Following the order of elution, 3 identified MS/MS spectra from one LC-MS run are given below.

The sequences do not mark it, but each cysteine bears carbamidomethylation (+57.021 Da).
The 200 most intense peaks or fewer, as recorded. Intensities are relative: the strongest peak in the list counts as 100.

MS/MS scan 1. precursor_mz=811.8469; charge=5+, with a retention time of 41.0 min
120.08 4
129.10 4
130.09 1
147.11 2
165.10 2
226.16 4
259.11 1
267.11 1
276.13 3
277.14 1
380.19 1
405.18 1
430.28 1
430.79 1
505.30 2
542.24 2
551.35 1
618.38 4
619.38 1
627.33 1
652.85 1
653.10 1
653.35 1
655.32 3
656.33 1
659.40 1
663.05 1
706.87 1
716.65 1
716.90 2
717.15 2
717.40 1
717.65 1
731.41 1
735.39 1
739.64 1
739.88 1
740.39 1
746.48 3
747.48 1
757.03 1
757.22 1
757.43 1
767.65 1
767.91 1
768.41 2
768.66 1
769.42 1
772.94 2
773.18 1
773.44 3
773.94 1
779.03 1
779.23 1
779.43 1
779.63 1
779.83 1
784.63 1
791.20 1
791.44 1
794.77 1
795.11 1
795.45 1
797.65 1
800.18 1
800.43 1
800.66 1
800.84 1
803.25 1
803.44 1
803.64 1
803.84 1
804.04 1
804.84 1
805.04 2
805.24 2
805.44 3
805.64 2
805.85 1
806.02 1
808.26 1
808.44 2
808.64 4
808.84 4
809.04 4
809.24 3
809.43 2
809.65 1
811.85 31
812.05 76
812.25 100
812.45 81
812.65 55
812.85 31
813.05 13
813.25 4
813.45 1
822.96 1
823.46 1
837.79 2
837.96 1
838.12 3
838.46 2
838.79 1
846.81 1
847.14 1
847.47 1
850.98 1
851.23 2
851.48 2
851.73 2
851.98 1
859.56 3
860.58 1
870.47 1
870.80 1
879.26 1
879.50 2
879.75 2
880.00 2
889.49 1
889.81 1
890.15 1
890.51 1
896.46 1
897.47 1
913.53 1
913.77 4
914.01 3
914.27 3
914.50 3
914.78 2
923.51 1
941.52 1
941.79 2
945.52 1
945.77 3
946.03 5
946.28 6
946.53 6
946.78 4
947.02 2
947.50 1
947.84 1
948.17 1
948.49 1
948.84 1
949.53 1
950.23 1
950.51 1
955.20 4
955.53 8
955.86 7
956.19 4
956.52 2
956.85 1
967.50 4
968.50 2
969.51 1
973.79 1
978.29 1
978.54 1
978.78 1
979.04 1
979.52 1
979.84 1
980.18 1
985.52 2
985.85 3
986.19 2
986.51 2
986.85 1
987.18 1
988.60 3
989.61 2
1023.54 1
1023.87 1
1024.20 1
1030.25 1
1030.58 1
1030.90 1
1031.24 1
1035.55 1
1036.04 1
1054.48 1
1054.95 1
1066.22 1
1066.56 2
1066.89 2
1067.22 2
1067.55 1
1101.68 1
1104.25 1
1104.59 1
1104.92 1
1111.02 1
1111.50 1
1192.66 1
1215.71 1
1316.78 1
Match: FQEHIIQAPKPVEAIKRPSPDEPMTNLELKISASLK
P(correct): 0.99
Error: +1.4 ppm | Share of listed intensity explained: 62% | Bond coverage: 23 of 35
Identified fragments:
parent(5+) 13C2 812.25
parent(5+) 13C3 812.45
parent(5+) 13C 812.05
parent(5+) 811.85
y26(3+) 13C 955.53
y26(3+) 13C2 955.86
y26(3+) 955.20
y26(3+) 13C3 956.19
b8 967.50
parent-NH3(5+) 13C3 809.04
parent-NH3(5+) 13C2 808.84
parent-NH3(5+) 13C 808.64
y6 618.38
immonium F 120.08
y1-H2O 129.10
y9 988.60
b26(3+) 13C 985.85
b2 276.13
y7 746.48
b5 655.32
y8 859.56
y14(2+) 13C 773.44
b15(2+) 851.48
b8 13C 968.50
parent-NH3(5+) 808.44
b22(3+) 837.79
b6 768.41
b28(3+) 13C 1066.56
y14(2+) 772.94
b28(3+) 13C2 1066.89
b26(3+) 13C2 986.19
y9 13C 989.61
y5 505.30
b4 542.24
y1 147.11
b26(3+) 985.52
b26(3+) 13C3 986.51
b28(3+) 13C3 1067.22
b21(3+) 13C2 795.45
b15(2+) 13C 851.98
y8(2+) 430.28
b21(3+) 13C 795.11
b3 405.18
y6 13C 619.38
b25(3+) 13C 947.84
b28(3+) 1066.22
b7 896.46
b2-NH3 259.11
y1-NH3 130.09
b5 13C 656.33
b8 13C2 969.51
b21(3+) 794.77
b25(3+) 947.50
y10 1101.68
y28(3+) 1030.25
a5 627.33
y7 13C 747.48
b10 1192.66
b7 13C 897.47
y14(2+) 13C2 773.94
y10(2+) 551.35
b25(3+) 13C2 948.17
b25(3+) 13C3 948.49
y24(3+) 889.81
y23(3+) 846.81
y23(3+) 13C 847.14
int. EHI 380.19
b6 13C 769.42
y12 1316.78
y19(2+) 13C 1036.04
b2 13C 277.14
y8(2+) 13C 430.79
y19(2+) 1035.55

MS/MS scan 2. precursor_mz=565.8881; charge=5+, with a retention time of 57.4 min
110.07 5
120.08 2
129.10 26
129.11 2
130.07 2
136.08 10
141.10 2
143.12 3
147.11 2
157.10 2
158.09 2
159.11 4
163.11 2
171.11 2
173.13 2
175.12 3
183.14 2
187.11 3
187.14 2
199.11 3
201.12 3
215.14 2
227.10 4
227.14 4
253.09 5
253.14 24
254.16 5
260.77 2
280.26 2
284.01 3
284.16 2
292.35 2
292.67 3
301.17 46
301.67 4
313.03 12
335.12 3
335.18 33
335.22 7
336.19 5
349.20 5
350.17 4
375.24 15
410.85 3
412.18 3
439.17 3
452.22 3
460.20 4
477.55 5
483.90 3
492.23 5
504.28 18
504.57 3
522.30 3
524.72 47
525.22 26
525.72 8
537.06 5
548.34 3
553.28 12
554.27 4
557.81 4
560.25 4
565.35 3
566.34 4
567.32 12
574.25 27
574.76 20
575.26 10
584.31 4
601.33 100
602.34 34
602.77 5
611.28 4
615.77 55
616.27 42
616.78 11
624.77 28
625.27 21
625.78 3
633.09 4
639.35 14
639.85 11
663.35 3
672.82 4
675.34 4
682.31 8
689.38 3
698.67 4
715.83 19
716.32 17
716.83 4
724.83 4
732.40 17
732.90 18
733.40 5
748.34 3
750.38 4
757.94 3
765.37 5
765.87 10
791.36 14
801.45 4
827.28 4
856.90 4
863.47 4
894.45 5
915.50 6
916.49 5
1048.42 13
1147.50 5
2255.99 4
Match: HDWHQTGGEVTISVYAKNSLPELSR with an M+1 precursor
P(correct): 0.90
Share of listed intensity explained: 71% | Bond coverage: 17 of 24
Identified fragments:
y5 601.33
b11-H2O(2+) 615.77
b9(2+) 524.72
y5(2+) 301.17
b11-H2O(2+) 13C 616.27
y5 13C 602.34
b11(2+) 624.77
b10(2+) 574.25
b9(2+) 13C 525.22
b11(2+) 13C 625.27
b10(2+) 13C 574.76
b13-H2O(2+) 715.83
y4 504.28
y13(2+) 13C 732.90
b13-NH3(2+) 716.32
y13(2+) 732.40
y3 375.24
y11(2+) 639.35
b9 1048.42
y11(2+) 13C 639.85
b11-H2O(2+) 13C2 616.78
immonium Y 136.08
b14-NH3(2+) 765.87
b10(2+) 13C2 575.26
b9(2+) 13C2 525.72
y8 915.50
y6-NH3(2+) 349.20
b14-H2O(2+) 765.37
y13(2+) 13C2 733.40
b10 1147.50
immonium H 110.07
b2 253.09
y7 801.45
y5(2+) 13C 301.67
int. PE 227.10
b8(2+) 460.20
int. SVY 350.17
b13-NH3(2+) 13C 716.83
b12-NH3(2+) 672.82
y10(2+) 557.81
y5-NH3 584.31
int. SV-CO 159.11
b13(2+) 724.83
y1 175.12
b11(2+) 13C2 625.78
y9(2+) 522.30
b3 439.17
int. PE-CO 199.11
int. VT 201.12
int. SV 187.11
int. TI-CO 187.14
int. TI 215.14
int. VT-CO 173.13
y1-NH3 158.09

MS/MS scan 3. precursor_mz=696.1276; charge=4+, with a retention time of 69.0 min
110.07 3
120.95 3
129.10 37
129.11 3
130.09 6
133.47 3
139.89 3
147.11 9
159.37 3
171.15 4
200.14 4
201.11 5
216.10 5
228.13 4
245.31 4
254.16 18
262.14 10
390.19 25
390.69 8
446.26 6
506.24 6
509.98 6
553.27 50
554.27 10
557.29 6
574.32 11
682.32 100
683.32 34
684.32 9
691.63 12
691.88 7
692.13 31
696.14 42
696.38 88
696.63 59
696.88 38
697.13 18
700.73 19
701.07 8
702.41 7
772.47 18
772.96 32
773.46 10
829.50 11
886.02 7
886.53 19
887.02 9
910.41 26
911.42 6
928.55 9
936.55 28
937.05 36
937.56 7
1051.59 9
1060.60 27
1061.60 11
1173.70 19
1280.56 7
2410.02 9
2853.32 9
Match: RPSPDEPMTNLELKISASLKQALDK
P(correct): 0.99
Error: +2.5 ppm | Share of listed intensity explained: 60% | Bond coverage: 14 of 24
Identified fragments:
b6 682.32
b5 553.27
y1-H2O 129.10
y17(2+) 13C 937.05
b6 13C 683.32
y14(2+) 13C 772.96
y17(2+) 936.55
y10 1060.60
b8 910.41
b7(2+) 390.19
y19(3+) 700.73
y11 1173.70
y14(2+) 772.47
b2 254.16
parent-H2O(4+) 691.63
y10 13C 1061.60
y5 574.32
b5 13C 554.27
y2 262.14
y14(2+) 13C2 773.46
y1 147.11
y19(3+) 13C 701.07
b7(2+) 13C 390.69
y6 702.41
y17(2+) 13C2 937.56
parent-NH3(4+) 691.88
y16(2+) 886.02
b9(2+) 506.24
y4 446.26
y1-NH3 130.09
y5-NH3 557.29
int. TN 216.10

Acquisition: Source species: Homo sapiens. The protease here was trypsin. Fragmentation mode: HCD.